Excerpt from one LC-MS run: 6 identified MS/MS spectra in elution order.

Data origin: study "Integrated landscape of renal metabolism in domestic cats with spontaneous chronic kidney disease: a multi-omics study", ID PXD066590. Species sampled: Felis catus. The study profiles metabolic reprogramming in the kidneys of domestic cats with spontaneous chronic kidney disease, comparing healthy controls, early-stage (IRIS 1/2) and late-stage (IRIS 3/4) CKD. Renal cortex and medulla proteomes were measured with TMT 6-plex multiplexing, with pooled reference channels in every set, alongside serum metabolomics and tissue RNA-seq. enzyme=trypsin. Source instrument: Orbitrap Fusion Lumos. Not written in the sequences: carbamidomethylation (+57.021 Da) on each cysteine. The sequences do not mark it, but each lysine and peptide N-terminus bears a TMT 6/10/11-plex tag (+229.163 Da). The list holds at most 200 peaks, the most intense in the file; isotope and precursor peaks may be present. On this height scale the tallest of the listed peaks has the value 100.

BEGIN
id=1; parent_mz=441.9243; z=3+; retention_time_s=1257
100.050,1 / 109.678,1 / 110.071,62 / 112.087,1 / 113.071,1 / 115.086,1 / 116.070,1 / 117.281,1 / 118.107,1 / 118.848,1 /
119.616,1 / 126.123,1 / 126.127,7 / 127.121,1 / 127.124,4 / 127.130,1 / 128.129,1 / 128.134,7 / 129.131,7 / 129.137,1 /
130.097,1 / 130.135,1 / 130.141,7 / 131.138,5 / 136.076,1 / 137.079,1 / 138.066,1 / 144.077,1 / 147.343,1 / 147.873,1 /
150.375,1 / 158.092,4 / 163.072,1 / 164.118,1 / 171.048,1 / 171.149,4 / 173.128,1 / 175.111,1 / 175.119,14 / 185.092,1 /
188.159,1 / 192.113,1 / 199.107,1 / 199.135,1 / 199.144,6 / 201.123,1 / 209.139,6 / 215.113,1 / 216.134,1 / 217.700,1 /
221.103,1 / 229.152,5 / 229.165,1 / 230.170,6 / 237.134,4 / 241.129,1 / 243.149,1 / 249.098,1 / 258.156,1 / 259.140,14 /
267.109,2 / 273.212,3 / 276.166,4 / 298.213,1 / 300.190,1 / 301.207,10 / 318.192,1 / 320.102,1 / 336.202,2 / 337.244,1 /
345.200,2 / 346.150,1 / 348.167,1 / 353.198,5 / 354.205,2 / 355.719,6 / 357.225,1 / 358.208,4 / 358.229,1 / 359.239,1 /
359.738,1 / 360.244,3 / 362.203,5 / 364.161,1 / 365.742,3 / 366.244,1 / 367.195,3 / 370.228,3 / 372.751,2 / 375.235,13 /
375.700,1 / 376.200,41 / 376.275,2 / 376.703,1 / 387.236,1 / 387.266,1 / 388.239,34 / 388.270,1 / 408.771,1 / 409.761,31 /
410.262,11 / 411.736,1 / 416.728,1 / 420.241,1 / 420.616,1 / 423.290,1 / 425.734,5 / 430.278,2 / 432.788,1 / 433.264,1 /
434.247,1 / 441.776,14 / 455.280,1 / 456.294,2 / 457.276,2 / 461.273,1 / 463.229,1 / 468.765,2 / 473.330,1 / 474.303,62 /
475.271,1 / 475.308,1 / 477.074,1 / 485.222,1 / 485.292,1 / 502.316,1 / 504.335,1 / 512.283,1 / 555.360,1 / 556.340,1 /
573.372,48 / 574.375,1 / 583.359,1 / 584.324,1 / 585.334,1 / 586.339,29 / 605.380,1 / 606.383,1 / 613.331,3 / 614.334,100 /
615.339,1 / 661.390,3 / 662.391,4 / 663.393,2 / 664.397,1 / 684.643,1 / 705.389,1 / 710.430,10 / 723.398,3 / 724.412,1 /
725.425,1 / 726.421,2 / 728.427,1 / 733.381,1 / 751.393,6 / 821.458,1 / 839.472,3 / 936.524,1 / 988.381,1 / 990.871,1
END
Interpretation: ASPEHVVVTR (99%)
Modified residues: only the fixed ones
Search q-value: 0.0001
Source protein: Inter-alpha-trypsin inhibitor heavy chain 4 (ITIH4, A0ABI7XZM6)
What each peak is:
614.334: b4
474.303: y4
110.071: Imm-H
573.372: y5
376.200: b5(2+)
388.239: b2
586.339: a4
259.140: y2-17
175.119: y1
375.235: y3
710.430: y6
301.207: b1
129.131: tag reporter
126.127: tag reporter
128.134: tag reporter
130.141: tag reporter
209.139: int(HV-28)
751.393: b5
355.719: y6(2+)
199.144: int(VV)
230.170: whole tag
425.734: b6(2+)
131.138: tag reporter
171.149: int(VV-28)
127.124: tag reporter
358.208: y3-17
158.092: y1-17
237.134: int(HV)
276.166: y2
360.244: a2
723.398: a5
370.228: b2-18
273.212: a1
367.195: b5-18(2+)
839.472: y7
457.276: y4-17
336.202: int(HVV)
456.294: y4-18
468.765: y8(2+)
267.109: int(EH)
112.087: Imm-R-17
733.381: b5-18
201.123: int(VT)
936.524: y8
485.292: b3
574.375: y5+i
364.161: int(PEH)
298.213: int(VVV)
615.339: b4+i
127.130: tag reporter
249.098: int(EH-18)
130.135: tag reporter
821.458: y7-18
512.283: y9(2+)
129.137: tag reporter
128.129: tag reporter
555.360: y5-18
300.190: int(VVT)
475.308: y4+i
416.728: b6-18(2+)
463.229: int(PEHV)
475.271: b7(2+)
346.150: int(PEH-18)
258.156: y2-18
357.225: y3-18
173.128: int(VT-28)
185.092: int(SP)
420.241: y7(2+)
556.340: y5-17
376.703: b5(2+)+i
126.123: tag reporter
127.121: tag reporter

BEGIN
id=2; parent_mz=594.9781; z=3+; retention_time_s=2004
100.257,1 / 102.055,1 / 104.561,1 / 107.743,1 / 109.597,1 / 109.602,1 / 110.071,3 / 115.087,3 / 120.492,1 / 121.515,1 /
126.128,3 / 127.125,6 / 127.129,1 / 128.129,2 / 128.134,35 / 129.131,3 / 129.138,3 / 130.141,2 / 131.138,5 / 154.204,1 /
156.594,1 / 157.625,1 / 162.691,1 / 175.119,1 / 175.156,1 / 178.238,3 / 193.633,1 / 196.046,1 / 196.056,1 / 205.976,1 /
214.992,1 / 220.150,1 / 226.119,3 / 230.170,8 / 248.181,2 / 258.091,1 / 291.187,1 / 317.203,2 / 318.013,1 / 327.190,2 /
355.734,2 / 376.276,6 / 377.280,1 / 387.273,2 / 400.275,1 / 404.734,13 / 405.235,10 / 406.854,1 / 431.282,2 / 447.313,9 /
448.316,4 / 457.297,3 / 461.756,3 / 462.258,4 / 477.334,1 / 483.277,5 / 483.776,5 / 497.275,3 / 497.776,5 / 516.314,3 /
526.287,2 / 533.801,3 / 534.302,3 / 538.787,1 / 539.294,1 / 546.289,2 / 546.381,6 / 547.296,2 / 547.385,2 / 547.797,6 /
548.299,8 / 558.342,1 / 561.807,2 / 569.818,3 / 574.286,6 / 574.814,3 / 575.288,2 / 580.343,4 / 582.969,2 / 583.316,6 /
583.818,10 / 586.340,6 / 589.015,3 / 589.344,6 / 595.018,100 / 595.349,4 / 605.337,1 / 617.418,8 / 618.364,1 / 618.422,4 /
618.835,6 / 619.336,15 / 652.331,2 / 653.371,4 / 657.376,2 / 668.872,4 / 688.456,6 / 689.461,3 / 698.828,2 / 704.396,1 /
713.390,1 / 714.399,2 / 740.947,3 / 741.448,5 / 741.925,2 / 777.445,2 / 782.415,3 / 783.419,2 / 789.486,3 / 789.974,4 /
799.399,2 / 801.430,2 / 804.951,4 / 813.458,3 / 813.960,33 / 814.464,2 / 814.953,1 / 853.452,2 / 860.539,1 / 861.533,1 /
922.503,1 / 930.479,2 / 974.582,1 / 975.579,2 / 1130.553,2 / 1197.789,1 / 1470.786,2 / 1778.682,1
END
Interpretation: VAGEAGSEAEHEVLR (90%)
Modified residues: only the fixed ones
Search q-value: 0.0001
Source protein: Fibrinogen alpha chain (FGA, A0ABI7Z0H7)
What each peak is:
128.134: tag reporter
230.170: whole tag
127.125: tag reporter
586.340: b4
131.138: tag reporter
653.371: y5
516.314: y4
126.128: tag reporter
110.071: Imm-H
782.415: y6
129.138: tag reporter
457.297: b3
129.131: tag reporter
714.399: b6
801.430: b7
130.141: tag reporter
657.376: b5
128.129: tag reporter
930.479: b8
853.452: y7
698.828: b12(2+)
1130.553: b10
327.190: y5(2+)
387.273: y3
783.419: y6+i
400.275: b2
558.342: a4
102.055: Imm-E
175.119: y1
127.129: tag reporter

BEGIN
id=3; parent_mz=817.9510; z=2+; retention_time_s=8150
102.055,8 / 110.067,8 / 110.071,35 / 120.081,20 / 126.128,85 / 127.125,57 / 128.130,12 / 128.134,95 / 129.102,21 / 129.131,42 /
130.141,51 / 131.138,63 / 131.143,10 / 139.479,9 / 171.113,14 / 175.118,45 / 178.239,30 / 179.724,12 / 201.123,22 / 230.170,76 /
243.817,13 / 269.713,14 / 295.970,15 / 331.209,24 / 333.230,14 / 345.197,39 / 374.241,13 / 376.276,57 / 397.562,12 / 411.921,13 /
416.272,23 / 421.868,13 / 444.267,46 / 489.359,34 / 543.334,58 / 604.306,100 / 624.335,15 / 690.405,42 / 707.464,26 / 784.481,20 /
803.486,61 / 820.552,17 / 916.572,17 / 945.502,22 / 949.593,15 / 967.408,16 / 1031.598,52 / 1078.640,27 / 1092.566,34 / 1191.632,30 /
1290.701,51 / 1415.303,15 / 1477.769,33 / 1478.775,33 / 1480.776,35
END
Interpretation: DVVFLIDGSEGVR (99%)
Modified residues: only the fixed ones
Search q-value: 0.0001
Source protein: Collagen type VI alpha 3 chain (COL6A3, A0ABI7X184)
What each peak is:
604.306: y6
128.134: tag reporter
126.128: tag reporter
230.170: whole tag
131.138: tag reporter
803.486: b5
543.334: b3
127.125: tag reporter
1031.598: b7
1290.701: y12
130.141: tag reporter
444.267: b2
175.118: y1
690.405: b4
129.131: tag reporter
345.197: b1
1092.566: y10
1191.632: y11
331.209: y3
416.272: a2
945.502: y9
120.081: Imm-F
916.572: b6
374.241: int(FLI)
128.130: tag reporter
131.143: tag reporter
102.055: Imm-E

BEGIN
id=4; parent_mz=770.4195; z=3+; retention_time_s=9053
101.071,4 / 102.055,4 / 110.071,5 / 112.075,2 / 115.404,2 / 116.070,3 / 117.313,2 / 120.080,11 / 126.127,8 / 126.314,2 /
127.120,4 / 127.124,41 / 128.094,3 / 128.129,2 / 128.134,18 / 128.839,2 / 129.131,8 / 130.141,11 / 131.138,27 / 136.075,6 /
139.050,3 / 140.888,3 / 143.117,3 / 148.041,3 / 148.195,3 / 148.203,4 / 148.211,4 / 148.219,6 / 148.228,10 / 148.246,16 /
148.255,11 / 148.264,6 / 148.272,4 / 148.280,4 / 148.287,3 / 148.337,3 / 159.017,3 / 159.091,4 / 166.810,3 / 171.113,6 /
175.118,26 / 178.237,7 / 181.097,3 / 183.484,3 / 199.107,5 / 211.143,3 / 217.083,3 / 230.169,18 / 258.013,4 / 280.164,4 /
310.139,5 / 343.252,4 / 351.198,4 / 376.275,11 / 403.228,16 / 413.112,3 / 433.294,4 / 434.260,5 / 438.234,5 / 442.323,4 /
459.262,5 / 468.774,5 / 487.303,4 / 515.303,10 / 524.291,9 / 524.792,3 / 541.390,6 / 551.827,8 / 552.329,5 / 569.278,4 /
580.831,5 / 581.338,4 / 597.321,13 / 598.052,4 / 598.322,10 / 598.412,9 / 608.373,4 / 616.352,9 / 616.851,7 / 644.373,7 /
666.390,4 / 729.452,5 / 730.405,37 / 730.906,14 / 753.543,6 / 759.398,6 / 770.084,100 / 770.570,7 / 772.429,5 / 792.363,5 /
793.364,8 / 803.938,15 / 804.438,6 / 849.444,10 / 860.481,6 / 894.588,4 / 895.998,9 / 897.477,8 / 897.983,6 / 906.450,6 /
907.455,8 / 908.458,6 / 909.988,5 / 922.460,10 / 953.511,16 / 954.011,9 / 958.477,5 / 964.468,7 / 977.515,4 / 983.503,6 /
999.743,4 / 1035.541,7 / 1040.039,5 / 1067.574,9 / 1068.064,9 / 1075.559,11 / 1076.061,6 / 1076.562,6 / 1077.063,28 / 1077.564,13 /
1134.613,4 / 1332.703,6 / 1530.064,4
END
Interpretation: VIVGMM(ox)TPTVLYDVQELR (90%)
Modified residues: oxidation on M6
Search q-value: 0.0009
Source protein: Annexin (ANXA5, A0ABI7ZFW7)
What each peak is:
127.124: tag reporter
131.138: tag reporter
175.118: y1
128.134: tag reporter
230.169: whole tag
130.141: tag reporter
922.460: y7
598.412: b4
129.131: tag reporter
126.127: tag reporter
644.373: y5
1035.541: y8
136.075: Imm-Y
541.390: b3
759.398: y6
1332.703: y11
729.452: b5
101.071: Imm-Q
1134.613: y9
127.120: tag reporter
102.055: Imm-E
442.323: b2
128.129: tag reporter
Another precursor seems to contribute: LGDTKELEDFIADLDR (3+, m/z 770.09): y3 403.228, b3 515.303, b4 616.352, y7 849.444, y8 964.468

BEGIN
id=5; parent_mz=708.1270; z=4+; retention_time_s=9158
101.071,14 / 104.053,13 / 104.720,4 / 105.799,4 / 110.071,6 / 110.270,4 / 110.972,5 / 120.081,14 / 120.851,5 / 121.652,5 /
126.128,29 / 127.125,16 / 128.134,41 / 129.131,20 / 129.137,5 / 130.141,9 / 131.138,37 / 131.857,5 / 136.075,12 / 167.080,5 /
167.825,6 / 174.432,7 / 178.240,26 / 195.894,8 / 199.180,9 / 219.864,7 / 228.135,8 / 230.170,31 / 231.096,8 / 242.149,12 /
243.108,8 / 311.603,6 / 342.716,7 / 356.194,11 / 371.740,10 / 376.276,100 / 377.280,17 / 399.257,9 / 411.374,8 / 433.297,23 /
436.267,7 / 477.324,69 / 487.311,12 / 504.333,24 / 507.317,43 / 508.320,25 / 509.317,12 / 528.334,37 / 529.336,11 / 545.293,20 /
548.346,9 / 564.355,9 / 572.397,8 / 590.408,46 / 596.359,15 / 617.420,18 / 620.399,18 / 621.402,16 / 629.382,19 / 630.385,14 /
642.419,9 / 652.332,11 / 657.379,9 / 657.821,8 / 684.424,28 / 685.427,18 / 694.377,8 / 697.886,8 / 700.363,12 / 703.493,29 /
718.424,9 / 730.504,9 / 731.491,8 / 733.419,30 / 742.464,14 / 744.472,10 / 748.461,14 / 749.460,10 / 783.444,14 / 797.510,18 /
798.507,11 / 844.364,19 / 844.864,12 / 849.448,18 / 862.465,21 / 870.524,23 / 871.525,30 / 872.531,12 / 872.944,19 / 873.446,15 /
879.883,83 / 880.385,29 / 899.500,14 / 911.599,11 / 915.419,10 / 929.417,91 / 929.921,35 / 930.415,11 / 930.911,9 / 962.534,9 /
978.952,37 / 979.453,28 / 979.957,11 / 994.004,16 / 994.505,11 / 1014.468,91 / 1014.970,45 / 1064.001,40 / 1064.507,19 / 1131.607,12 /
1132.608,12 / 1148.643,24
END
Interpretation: AFDESGDGYCRAEAVVAVLLTK (90%)
Modified residues: only the fixed ones
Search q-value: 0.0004
Source protein: Fatty acid synthase (FASN, A0ABI7YDG3)
What each peak is:
376.276: y1
929.417: b15(2+)
1014.468: b17(2+)
879.883: b14(2+)
477.324: y2
590.408: y3
1014.970: b17(2+)+i
128.134: tag reporter
1064.001: b18(2+)
131.138: tag reporter
978.952: b16(2+)
929.921: b15(2+)+i
230.170: whole tag
880.385: b14(2+)+i
703.493: y4
126.128: tag reporter
979.453: b16(2+)+i
545.293: b3-18
129.131: tag reporter
844.364: b13(2+)
1064.507: b18(2+)+i
377.280: y1+i
127.125: tag reporter
120.081: Imm-F
136.075: Imm-Y
844.864: b13(2+)+i
979.957: b16(2+)+2i
930.415: b15(2+)+2i
930.911: b15(2+)+3i
130.141: tag reporter
572.397: y3-18
129.137: tag reporter
Another precursor seems to contribute: AVQTLQMELQQIMK (3+, m/z 707.07): y2 507.317, b3 528.334, y3 620.399, b4 629.382, b5 742.464, y4 748.461, b6 870.524

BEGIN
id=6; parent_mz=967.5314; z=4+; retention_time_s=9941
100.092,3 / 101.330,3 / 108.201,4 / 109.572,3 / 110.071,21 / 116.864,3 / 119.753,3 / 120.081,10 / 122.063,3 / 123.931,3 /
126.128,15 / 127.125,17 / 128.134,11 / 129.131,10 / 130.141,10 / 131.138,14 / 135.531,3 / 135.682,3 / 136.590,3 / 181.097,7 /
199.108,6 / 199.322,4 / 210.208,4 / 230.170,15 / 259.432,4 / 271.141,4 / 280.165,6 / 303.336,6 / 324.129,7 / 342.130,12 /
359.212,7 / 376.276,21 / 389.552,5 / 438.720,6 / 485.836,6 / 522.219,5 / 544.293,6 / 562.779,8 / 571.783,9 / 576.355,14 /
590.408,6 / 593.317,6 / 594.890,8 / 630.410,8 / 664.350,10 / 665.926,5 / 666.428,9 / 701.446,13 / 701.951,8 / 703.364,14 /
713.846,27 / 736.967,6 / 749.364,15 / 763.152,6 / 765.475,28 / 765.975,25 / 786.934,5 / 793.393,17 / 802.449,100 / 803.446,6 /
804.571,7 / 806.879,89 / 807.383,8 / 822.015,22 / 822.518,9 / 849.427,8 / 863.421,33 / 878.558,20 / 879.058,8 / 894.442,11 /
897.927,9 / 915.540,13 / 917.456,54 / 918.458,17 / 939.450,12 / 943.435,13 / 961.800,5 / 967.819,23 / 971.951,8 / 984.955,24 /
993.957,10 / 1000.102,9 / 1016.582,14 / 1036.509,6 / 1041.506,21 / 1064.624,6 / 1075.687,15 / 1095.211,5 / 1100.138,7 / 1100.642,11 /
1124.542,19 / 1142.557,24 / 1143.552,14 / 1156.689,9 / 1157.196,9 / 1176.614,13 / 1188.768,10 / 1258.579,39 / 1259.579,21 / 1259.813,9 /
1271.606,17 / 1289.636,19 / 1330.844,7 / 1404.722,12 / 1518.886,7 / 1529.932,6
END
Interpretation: GTEWVDPEDPTVIAENELLGAAAAIEAAAKK (99%)
Modified residues: only the fixed ones
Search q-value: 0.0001
Source protein: Talin 1 (TLN1, A0ABI7X3Y4)
What each peak is:
917.456: b6
1258.579: b9
765.475: y12(2+)
765.975: y12(2+)+i
822.015: y13(2+)
1259.579: b9+i
376.276: y1
878.558: y14(2+)
127.125: tag reporter
918.458: b6+i
1075.687: y6
126.128: tag reporter
230.170: whole tag
703.364: b4
131.138: tag reporter
701.446: y10(2+)
342.130: int(DPE)
1100.642: y18(2+)+i
128.134: tag reporter
1188.768: y7
129.131: tag reporter
130.141: tag reporter
1157.196: y19(2+)+i
1259.813: y8
1000.102: y16(2+)
1156.689: y19(2+)
822.518: y13(2+)+i
594.890: y7(2+)
701.951: y10(2+)+i
630.410: y8(2+)
879.058: y14(2+)+i
1100.138: y18(2+)
1330.844: y9
804.571: y3
1529.932: y12
736.967: y11(2+)
1064.624: y17(2+)
665.926: y9(2+)
271.141: int(GAAA)
Another precursor seems to contribute: EFSAETFTFHADLCTLPEAEK (3+, m/z 967.82): y3 576.355, b3 593.317, b4 664.350, b5 793.393, y5 802.449, b6 894.442, y6 915.540, y7 1016.582, b7 1041.506, b8 1142.557, y8 1176.614, y10 1404.722